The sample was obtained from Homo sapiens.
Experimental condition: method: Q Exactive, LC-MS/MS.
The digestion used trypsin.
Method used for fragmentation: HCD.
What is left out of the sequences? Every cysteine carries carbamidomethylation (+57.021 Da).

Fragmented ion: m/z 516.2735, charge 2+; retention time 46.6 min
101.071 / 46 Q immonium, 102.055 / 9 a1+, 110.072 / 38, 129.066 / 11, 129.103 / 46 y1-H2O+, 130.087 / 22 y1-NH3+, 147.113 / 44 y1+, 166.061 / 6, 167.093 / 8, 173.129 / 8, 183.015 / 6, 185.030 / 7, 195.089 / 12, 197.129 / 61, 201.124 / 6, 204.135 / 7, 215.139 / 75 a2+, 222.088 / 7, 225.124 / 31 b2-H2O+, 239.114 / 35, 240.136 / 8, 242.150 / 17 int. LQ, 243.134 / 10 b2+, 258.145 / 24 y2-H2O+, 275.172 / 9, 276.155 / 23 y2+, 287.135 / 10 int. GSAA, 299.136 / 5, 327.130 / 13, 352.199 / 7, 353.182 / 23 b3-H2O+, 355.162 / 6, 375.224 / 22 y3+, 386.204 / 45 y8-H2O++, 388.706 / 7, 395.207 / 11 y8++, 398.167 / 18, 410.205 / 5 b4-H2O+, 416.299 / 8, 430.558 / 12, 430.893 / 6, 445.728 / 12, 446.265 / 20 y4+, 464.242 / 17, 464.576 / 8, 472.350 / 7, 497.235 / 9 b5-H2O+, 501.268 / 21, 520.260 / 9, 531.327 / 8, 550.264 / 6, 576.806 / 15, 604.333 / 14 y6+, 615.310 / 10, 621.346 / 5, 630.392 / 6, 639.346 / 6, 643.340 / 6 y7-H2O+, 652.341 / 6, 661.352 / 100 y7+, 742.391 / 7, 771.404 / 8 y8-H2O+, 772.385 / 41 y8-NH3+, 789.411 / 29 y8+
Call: ELQGSAAVEK (confidence 99%)
PTMs: none; Molecular formula: C43H74N12O17; Cleavages seen: 7 of 9; Taxon: Homo sapiens; Measured neutral mass: 1030.532 Da